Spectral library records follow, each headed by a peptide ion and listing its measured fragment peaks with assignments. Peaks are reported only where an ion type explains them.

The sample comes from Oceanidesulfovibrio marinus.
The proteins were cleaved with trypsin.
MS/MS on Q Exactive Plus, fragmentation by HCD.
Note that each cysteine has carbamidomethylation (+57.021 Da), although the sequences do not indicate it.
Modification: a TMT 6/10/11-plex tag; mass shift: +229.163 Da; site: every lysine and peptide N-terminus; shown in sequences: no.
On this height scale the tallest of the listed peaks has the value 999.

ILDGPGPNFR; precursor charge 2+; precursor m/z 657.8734
112.087; 36 (imm. R-NH3)
120.081; 159 (imm. F)
158.092; 44 (y1-NH3)
175.119; 236 (y1)
212.103; 55 (internal-PN)
230.170; 555 (cleaved tag)
305.161; 43 (y2-NH3)
315.259; 183 (a1)
322.187; 34 (y2)
343.254; 304 (b1)
419.204; 27 (y3-NH3)
456.338; 114 (b2)
516.256; 34 (y4-NH3)
533.283; 24 (y4)
571.365; 949 (b3)
628.387; 118 (b4)
687.356; 47 (y6)
727.352; 54 (y7-NH3)
744.378; 999 (y7)
782.461; 110 (b6)
859.405; 79 (y8)
972.490; 128 (y9)
993.556; 43 (b8)
How sure: 99%